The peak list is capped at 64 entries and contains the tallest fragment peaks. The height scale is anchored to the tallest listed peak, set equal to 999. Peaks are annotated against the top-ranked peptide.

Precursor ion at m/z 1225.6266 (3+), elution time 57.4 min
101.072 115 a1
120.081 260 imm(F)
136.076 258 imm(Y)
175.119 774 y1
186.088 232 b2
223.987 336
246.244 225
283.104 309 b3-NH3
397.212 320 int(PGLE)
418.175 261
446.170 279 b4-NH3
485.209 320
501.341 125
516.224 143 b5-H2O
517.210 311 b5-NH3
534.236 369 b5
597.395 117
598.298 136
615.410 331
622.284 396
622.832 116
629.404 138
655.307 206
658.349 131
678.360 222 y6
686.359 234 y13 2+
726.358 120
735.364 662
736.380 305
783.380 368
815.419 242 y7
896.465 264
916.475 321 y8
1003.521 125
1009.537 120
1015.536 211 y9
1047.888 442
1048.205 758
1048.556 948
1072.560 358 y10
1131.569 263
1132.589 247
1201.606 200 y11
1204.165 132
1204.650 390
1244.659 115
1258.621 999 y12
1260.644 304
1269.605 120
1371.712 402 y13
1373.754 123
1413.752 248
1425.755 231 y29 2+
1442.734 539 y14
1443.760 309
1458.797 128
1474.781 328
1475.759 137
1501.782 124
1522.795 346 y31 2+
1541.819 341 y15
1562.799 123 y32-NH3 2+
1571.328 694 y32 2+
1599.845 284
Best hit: QGNYAPPPGASDIPGLEIAGEVVAIGEGVTHFALGDR
Assignment confidence: very likely, 90%
Modifications: none; Elemental formula: C163H252N44O53; Mass error: +5.5 ppm; Explained intensity: 46%; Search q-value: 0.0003; Precursor neutral mass: 3673.858 Da; Residues whose order the peaks leave open: Q1-G2, N3-A5, G9-V22, F32-D36

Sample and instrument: Digested with trypsin. Instrument of acquisition: Q Exactive.